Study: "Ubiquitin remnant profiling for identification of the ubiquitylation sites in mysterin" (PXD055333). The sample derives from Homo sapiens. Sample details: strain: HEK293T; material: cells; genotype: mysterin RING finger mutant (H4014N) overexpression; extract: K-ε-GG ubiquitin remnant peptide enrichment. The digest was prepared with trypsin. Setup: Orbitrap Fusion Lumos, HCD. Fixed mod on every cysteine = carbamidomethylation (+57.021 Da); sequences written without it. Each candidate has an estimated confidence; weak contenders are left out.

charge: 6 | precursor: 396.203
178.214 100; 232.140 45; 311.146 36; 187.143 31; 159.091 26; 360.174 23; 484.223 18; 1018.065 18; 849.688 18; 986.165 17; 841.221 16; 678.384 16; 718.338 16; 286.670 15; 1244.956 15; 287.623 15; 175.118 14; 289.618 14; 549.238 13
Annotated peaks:
imm. W	159.091
y1	175.118
a2	187.143
y2	232.140
y5(2+)	311.146
y4	484.223
y6	718.338
Top hit: TLSGHTAK[+114.0429]ITSVAWSPHHDGR (0.90)
Mods: a diglycine remnant of ubiquitin on K8
Chemical formula: C102H158N34O32
Intensity explained: 40%
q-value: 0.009
From protein: Gem-associated protein 5 (GEMIN5, Q8TEQ6)
Residues: 634-654
Neutral mass: 2371.174 Da
Residues the ladder does not order: T1-S15, H18-D19